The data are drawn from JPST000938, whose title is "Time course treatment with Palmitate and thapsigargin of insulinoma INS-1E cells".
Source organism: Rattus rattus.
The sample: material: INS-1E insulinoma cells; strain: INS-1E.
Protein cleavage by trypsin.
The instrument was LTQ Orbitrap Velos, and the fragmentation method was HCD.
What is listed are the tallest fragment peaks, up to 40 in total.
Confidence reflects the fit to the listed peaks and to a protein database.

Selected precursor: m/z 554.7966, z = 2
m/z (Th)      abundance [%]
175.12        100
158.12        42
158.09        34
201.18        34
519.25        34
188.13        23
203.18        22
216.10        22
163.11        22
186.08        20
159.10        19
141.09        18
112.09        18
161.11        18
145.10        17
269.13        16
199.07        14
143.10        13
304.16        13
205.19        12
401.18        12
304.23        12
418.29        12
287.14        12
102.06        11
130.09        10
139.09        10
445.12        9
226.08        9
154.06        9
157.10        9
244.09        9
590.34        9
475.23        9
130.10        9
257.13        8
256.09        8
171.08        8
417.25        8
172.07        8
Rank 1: [+304.2054]-LGDTNER, probability 99%
PTMs: an iTRAQ 8-plex tag on the N-terminus
Formula: C38[13C]7H77N14[15N]O17
Mass error: -3.7 ppm
Cleavages seen: 3 of 6
Source protein: Large ribosomal subunit protein bL17m (Mrpl17, Q6PDW6)
Measured neutral mass: 1107.579 Da
Labelled peaks:
  102.06 Imm-E
  112.09 Imm-R-NH3
  158.09 y1-NH3
  175.12 y1
  287.14 y2-NH3
  304.16 y2
  401.18 y3-NH3
  519.25 y4
  590.34 b3